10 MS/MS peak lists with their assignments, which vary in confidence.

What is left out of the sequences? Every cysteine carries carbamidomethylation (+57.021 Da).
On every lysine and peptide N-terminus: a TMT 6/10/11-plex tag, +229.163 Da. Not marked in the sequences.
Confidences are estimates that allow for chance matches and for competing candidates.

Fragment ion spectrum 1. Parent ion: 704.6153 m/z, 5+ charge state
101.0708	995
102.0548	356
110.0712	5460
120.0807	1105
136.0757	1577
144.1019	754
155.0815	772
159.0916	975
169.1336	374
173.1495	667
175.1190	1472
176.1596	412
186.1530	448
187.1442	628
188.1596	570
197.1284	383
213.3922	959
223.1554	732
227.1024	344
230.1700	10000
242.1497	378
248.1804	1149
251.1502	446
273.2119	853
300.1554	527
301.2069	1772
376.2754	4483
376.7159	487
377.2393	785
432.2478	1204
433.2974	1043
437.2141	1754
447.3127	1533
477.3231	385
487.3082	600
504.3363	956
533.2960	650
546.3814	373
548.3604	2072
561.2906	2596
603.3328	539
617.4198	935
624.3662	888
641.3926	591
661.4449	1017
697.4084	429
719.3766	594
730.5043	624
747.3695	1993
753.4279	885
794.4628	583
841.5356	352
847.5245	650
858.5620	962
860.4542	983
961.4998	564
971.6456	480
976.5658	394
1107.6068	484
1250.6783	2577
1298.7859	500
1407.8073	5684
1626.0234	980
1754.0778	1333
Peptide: FPEPGAIKVPEQGYTKVPVPGYTK - fairly high, 90%
Theoretical neutral mass: 3518.0360 Da; Precursor mass error: +1.2 ppm; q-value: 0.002
Ion assignments: 101.0708 immonium Q | 102.0548 immonium E | 120.0807 immonium F | 136.0757 immonium Y | 230.1700 tag ion | 376.2754 y1 | 377.2393 b1 | 477.3231 y2 | 603.3328 b3 | 697.4084 y4 | 794.4628 y5 | 1298.7859 b8

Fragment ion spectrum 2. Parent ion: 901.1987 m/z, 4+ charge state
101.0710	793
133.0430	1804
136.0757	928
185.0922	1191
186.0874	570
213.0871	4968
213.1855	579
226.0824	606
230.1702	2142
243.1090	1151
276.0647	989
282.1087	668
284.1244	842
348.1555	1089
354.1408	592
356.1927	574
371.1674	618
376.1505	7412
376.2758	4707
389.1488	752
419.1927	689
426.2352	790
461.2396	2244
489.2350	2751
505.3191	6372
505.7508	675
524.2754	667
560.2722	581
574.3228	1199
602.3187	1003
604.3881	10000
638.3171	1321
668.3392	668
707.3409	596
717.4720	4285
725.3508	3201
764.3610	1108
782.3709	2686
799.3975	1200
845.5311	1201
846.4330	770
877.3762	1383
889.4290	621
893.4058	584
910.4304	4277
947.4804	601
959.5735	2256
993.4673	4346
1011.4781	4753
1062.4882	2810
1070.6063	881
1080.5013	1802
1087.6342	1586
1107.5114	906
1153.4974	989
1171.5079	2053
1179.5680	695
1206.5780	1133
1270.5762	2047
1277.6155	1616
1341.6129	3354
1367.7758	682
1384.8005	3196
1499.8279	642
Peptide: FM[Oxidation]NSGQTCVAPDYILCDPSIQNQIVEK - high, 99%
Theoretical neutral mass: 3600.7668 Da; Precursor mass error: -0.3 ppm; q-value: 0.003
Ion assignments: 101.0710 immonium Q | 133.0430 immonium C(cam) | 136.0757 immonium Y | 185.0922 int. PS | 186.0874 int. GQ | 213.0871 int. PD | 230.1702 tag ion | 243.1090 int. QN | 276.0647 int. CD | 284.1244 int. APD | 356.1927 int. IQN | 371.1674 int. QNQ | 376.1505 int. PDY | 376.2758 y1 | 389.1488 int. LCD | 426.2352 int. PSIQ | 489.2350 int. PDYI | 505.3191 y2 | 524.2754 b2 | 574.3228 b3-CH4SO | 602.3187 int. PDYIL | 604.3881 y3 | 638.3171 b3 | 668.3392 int. PSIQNQ | 707.3409 b4-H2O | 717.4720 y4 | 725.3508 b4 | 764.3610 b5-H2O | 782.3709 b5 | 845.5311 y5 | 846.4330 b6-CH4SO | 893.4058 b6-NH3 | 910.4304 b6 | 947.4804 b7-CH4SO | 959.5735 y6 | 993.4673 b7-H2O | 1011.4781 b7 | 1070.6063 y7-NH3 | 1087.6342 y7 | 1107.5114 b8-CH4SO | 1153.4974 b8-H2O | 1171.5079 b8 | 1206.5780 b9-CH4SO | 1270.5762 b9 | 1277.6155 b10-CH4SO | 1341.6129 b10 | 1367.7758 y10-NH3 | 1384.8005 y10 | 1499.8279 y11

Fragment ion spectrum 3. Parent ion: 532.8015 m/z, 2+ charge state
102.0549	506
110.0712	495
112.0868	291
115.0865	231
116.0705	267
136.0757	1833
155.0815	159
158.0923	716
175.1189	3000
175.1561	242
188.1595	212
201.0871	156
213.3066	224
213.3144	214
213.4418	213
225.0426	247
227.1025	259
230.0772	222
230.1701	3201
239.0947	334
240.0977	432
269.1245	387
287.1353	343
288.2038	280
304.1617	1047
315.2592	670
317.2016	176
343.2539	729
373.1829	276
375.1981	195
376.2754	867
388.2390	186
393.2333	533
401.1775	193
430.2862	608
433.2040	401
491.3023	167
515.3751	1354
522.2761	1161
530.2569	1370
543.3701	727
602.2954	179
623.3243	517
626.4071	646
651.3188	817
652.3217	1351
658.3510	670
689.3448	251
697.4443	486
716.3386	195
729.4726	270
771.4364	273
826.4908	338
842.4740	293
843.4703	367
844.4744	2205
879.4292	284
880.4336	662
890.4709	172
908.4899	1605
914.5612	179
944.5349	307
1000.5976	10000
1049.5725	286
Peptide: ISIM[Oxidation]AER - high, 99%
Theoretical neutral mass: 1063.5899 Da; Precursor mass error: -1.3 ppm; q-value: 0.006
Ion assignments: 102.0549 immonium E | 112.0868 immonium R-NH3 | 158.0923 y1-NH3 | 175.1189 y1 | 230.1701 tag ion | 287.1353 y2-NH3 | 304.1617 y2 | 315.2592 a1 | 343.2539 b1 | 375.1981 y3 | 430.2862 b2 | 515.3751 a3 | 543.3701 b3 | 626.4071 b4-CH4SO | 658.3510 y6-CH4SO | 697.4443 b5-CH4SO | 826.4908 b6-CH4SO

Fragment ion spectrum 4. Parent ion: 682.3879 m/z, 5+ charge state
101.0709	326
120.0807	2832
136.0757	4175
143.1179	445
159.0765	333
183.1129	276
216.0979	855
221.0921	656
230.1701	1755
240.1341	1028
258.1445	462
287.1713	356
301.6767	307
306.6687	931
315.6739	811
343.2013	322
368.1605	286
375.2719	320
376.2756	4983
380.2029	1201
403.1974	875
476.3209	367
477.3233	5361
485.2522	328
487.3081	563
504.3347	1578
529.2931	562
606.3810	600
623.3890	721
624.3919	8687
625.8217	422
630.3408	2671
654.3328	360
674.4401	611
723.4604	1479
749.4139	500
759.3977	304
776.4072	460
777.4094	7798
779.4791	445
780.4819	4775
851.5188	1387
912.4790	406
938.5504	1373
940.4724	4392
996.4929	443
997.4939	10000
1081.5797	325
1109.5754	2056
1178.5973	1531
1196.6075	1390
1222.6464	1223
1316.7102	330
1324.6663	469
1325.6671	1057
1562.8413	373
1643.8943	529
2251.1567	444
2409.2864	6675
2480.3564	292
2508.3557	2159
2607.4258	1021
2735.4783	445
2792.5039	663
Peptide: ELDDQEKVLDKYEDVVQGLQK - fairly high, 90%
Theoretical neutral mass: 3406.9007 Da; Precursor mass error: +0.7 ppm; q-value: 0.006
Ion assignments: 101.0709 immonium Q | 136.0757 immonium Y | 230.1701 tag ion | 376.2756 y1 | 487.3081 y2-NH3 | 504.3347 y2 | 674.4401 y4 | 1316.7102 b7 | 1643.8943 b10

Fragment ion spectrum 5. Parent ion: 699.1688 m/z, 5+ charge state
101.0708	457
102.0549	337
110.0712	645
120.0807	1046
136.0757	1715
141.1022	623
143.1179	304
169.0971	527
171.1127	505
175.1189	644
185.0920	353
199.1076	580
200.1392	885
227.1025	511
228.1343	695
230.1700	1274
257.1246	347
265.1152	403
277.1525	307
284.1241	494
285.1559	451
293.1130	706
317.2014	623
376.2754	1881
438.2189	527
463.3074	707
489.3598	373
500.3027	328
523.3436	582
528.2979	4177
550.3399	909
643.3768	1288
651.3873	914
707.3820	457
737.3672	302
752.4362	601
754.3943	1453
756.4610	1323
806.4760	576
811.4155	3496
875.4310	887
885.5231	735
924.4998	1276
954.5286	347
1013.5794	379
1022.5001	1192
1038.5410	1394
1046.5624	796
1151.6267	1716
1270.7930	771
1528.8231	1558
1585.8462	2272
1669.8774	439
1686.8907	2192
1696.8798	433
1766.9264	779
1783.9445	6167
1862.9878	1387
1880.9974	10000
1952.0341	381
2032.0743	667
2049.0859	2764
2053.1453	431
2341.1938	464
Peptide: SPNPEGINIYEPAPPTGPTQRPLETLGNFR - high, 99%
Theoretical neutral mass: 3490.8048 Da; Precursor mass error: +0.8 ppm; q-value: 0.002
Ion assignments: 101.0708 immonium Q | 102.0549 immonium E | 120.0807 immonium F | 136.0757 immonium Y | 141.1022 int. PA-CO | 143.1179 int. GI-CO | 169.0971 int. PA | 171.1127 int. GI | 175.1189 y1 | 199.1076 int. PT | 200.1392 int. IN-CO | 227.1025 int. PE | 228.1343 int. IN | 230.1700 tag ion | 277.1525 int. IY | 284.1241 int. PEG | 285.1559 int. GIN | 293.1130 int. YE | 317.2014 b1 | 500.3027 a3 | 528.2979 b3 | 707.3820 y6 | 737.3672 b5-NH3 | 754.3943 b5 | 811.4155 b6 | 924.4998 b7 | 1038.5410 b8 | 1046.5624 y9 | 1151.6267 b9 | 1528.8231 y13 | 1585.8462 y14 | 1669.8774 y15-NH3 | 1686.8907 y15 | 1766.9264 y16-NH3 | 1783.9445 y16 | 1862.9878 y17-H2O | 1880.9974 y17 | 1952.0341 y18 | 2032.0743 y19-NH3 | 2049.0859 y19 | 2341.1938 y21

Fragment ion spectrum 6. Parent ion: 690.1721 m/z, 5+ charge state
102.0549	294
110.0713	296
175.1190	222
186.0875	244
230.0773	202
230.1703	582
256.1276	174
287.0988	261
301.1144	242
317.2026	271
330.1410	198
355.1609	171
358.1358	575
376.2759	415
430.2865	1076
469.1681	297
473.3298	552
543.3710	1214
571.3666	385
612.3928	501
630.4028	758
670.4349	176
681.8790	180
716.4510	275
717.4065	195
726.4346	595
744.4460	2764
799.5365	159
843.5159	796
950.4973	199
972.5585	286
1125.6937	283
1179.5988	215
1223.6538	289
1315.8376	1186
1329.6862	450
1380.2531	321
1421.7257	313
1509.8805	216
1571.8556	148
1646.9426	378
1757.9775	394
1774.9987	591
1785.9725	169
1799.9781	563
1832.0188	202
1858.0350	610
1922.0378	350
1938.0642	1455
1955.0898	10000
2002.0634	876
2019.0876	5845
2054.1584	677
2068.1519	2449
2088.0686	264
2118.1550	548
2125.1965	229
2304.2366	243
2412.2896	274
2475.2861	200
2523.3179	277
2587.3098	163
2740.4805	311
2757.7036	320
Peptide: SLLSNVEGDNAVPM[Oxidation]QHNNRPTQPLKGR - high, 99%
Theoretical neutral mass: 3445.8254 Da; Precursor mass error: -0.4 ppm; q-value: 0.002
Ion assignments: 102.0549 immonium E | 110.0713 immonium H | 175.1190 y1 | 186.0875 int. NA | 230.0773 int. DN | 230.1703 tag ion | 287.0988 int. GDN | 301.1144 int. DNA | 317.2026 b1 | 358.1358 int. GDNA | 430.2865 b2 | 543.3710 b3 | 612.3928 b4-H2O | 630.4028 b4 | 716.4510 a5 | 726.4346 b5-H2O | 744.4460 b5 | 799.5365 y5 | 843.5159 b6 | 972.5585 b7 | 1125.6937 y8 | 1329.6862 b11 | 1509.8805 y11 | 1646.9426 y12 | 1757.9775 y13-NH3 | 1774.9987 y13 | 1858.0350 y14-CH4SO | 1922.0378 y14 | 1955.0898 y15-CH4SO | 2002.0634 y15-NH3 | 2019.0876 y15 | 2054.1584 y16-CH4SO | 2118.1550 y16 | 2125.1965 y17-CH4SO | 2475.2861 y20 | 2587.3098 y21-NH3

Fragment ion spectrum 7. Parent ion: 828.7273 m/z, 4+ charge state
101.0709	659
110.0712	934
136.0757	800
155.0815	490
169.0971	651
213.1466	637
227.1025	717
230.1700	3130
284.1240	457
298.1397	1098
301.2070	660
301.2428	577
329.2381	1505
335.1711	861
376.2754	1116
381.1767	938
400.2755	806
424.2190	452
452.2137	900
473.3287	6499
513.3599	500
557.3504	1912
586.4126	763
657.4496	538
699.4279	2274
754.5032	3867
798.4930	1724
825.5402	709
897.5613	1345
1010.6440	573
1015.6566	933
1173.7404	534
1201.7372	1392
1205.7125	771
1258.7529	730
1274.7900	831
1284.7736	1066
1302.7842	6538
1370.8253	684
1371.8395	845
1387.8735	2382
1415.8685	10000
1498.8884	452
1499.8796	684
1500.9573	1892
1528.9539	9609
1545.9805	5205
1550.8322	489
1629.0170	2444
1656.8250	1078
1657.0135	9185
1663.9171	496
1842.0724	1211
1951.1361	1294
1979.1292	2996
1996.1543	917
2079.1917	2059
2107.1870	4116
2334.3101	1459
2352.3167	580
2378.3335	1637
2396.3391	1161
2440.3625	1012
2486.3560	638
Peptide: AVLGEVVLYSGARPLSHQPGPEAPALPK - high, 99%
Theoretical neutral mass: 3310.8807 Da; Precursor mass error: -0.2 ppm; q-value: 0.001
Ion assignments: 101.0709 immonium Q | 110.0712 immonium H | 136.0757 immonium Y | 230.1700 tag ion | 284.1240 int. GPE | 298.1397 int. PEA | 301.2070 b1 | 376.2754 y1 | 381.1767 int. PGPE | 400.2755 b2 | 452.2137 int. PGPEA | 473.3287 y2 | 513.3599 b3 | 586.4126 y3 | 657.4496 y4 | 699.4279 b5 | 754.5032 y5 | 798.4930 b6 | 825.5402 y6 | 897.5613 b7 | 1010.6440 b8 | 1205.7125 y10 | 1842.0724 b16 | 1951.1361 a17 | 1979.1292 b17 | 2079.1917 a18 | 2107.1870 b18

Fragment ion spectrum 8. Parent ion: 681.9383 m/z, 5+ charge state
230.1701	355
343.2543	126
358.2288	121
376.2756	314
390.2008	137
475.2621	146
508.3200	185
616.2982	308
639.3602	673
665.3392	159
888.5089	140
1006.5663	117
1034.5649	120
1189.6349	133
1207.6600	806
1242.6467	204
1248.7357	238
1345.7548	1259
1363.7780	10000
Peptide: CPEPCPPPKCPQPCPPQQCQQK - low, 60% or another sequence or form - low, 40%
Ion assignments: 230.1701 tag ion | 376.2756 y1 | 390.2008 b1 | 616.2982 b3 | 1242.6467 y8

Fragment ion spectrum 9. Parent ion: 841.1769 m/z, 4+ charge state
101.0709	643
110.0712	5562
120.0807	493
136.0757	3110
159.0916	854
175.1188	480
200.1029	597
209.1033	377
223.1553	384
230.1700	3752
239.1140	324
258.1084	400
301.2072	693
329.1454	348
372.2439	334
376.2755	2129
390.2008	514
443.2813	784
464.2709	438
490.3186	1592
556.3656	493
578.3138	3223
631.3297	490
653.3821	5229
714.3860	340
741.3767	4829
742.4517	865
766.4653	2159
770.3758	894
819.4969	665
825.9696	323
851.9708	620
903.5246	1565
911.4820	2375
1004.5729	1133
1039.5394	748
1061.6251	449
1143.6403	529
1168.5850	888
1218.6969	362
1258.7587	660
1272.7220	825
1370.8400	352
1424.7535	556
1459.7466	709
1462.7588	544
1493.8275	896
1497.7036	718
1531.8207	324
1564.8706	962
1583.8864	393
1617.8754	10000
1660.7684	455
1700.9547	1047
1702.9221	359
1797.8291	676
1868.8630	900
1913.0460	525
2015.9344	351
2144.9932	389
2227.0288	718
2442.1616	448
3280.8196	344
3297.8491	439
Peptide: AYNYVAQEVDDYHAFQTLTHIYNK - high, 99%
Theoretical neutral mass: 3360.6821 Da; Precursor mass error: -1.1 ppm; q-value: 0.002
Ion assignments: 101.0709 immonium Q | 110.0712 immonium H | 120.0807 immonium F | 136.0757 immonium Y | 200.1029 int. AQ | 209.1033 int. HA | 230.1700 tag ion | 239.1140 int. TH | 258.1084 int. QE | 301.2072 b1 | 329.1454 int. AQE | 376.2755 y1 | 464.2709 b2 | 490.3186 y2 | 578.3138 b3 | 653.3821 y3 | 741.3767 b4 | 766.4653 y4 | 903.5246 y5 | 911.4820 b6 | 1004.5729 y6 | 1039.5394 b7 | 1168.5850 b8 | 1218.6969 y8 | 1493.8275 y10 | 1497.7036 b11 | 1564.8706 y11 | 1660.7684 b12 | 1797.8291 b13 | 1868.8630 b14 | 2015.9344 b15 | 2227.0288 b17-H2O | 2442.1616 b19-NH3

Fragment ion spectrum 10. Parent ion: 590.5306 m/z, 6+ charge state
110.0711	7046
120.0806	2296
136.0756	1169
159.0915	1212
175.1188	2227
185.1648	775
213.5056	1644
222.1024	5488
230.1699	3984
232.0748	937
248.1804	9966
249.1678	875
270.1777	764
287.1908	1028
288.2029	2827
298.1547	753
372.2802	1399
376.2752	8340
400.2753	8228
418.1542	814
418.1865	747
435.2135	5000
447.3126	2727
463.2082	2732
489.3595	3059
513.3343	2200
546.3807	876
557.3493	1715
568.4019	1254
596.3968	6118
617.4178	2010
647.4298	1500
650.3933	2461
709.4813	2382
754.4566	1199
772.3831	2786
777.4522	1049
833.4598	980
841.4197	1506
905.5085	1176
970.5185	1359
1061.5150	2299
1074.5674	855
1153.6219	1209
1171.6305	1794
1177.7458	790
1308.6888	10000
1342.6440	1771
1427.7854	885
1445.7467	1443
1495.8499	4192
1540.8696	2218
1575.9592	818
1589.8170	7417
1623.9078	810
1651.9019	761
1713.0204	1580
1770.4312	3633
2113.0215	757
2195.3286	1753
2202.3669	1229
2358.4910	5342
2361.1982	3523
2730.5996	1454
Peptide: GIPVLVGLLDHPKKEVHLGACGALK - fairly high, 90%
Theoretical neutral mass: 3537.1404 Da; Precursor mass error: -0.1 ppm; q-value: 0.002
Ion assignments: 110.0711 immonium H | 230.1699 tag ion | 287.1908 b1 | 372.2802 a2 | 376.2752 y1 | 400.2753 b2 | 489.3595 y2 | 568.4019 a4 | 596.3968 b4 | 617.4178 y4 | 709.4813 b5 | 777.4522 y5 | 905.5085 y7 | 1177.7458 int. PKKEVH | 2195.3286 y14 | 2730.5996 y19

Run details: The sample is from Homo sapiens. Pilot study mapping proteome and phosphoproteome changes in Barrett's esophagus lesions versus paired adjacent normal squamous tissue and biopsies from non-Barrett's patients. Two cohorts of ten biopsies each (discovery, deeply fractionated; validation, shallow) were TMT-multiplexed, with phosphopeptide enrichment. Digest: trypsin. Run on Q Exactive HF-X. These are deconvoluted peaks, so an ion of higher charge, the precursor included, can appear at its 1+ m/z.